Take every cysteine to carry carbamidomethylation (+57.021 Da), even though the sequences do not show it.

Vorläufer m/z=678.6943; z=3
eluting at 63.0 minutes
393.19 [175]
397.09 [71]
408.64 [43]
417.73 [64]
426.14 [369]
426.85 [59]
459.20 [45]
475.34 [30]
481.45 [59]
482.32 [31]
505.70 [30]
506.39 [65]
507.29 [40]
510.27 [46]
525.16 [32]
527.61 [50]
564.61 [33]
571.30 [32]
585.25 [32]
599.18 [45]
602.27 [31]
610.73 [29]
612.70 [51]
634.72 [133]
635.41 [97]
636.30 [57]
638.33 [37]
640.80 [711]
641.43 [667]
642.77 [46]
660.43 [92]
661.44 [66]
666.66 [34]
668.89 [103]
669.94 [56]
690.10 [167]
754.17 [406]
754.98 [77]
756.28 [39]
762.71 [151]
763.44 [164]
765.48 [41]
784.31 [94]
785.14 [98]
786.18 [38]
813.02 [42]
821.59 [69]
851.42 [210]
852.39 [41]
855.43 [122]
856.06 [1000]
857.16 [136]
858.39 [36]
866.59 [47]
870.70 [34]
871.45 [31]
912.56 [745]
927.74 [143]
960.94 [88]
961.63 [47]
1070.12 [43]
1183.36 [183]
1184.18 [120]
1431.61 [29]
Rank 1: LPLWQQACADPNK[Label:13C(6)]IPDR[Label:13C(6)]
Confidence in the match: 0.99
Mods: a heavy SILAC label on K13 and a heavy SILAC label on R17; Calculated mass: 2033.0555 Da; Backbone bonds with an ion: 12 of 16; Protein match: BAR/IMD domain-containing adapter protein 2 (Baiap2, Q8BKX1); Location: 223-239; Residues the ladder does not order: C8-D10, N12-K13, P15-D16
Fragment assignments: y3 (393.19) | y7²⁺ (426.14) | y4 (506.39) | b4 (510.27) | y10²⁺ (599.18) | y11²⁺ (634.72) | b5 (638.33) | b11²⁺ (640.80) | y12-H2O²⁺ or y12-NH3²⁺ (690.10) | y6 (754.17) | y6+i (754.98) | y13²⁺ (762.71) | b14²⁺ (821.59) | y7 (851.42) | y7+i (852.39) | y14²⁺ (856.06) | y15²⁺ (912.56) | b16²⁺ (927.74) | y16²⁺ (960.94) | b10 (1183.36) | b10+i (1184.18)

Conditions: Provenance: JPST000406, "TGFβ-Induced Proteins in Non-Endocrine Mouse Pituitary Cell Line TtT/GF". Species sampled: Mus musculus. TtT/GF cells SILAC-labelled (light Arg/Lys vs 13C6 Arg/Lys); vehicle (light) mixed with TGFβ or SB431542 (heavy) samples; proteins fractionated into about 24 fractions; LC-MS/MS on LTQ Orbitrap. Conditions of this sample: strain: TtT/GF; material: cultured cells; silac mix: vehicle (light) and SB431542 TGFβ receptor I inhibitor (heavy); fraction: fraction 11. Digestion was done with trypsin. Acquisition was done on LTQ Orbitrap. Low-resolution MS/MS; allow 0.5 m/z on fragment masses.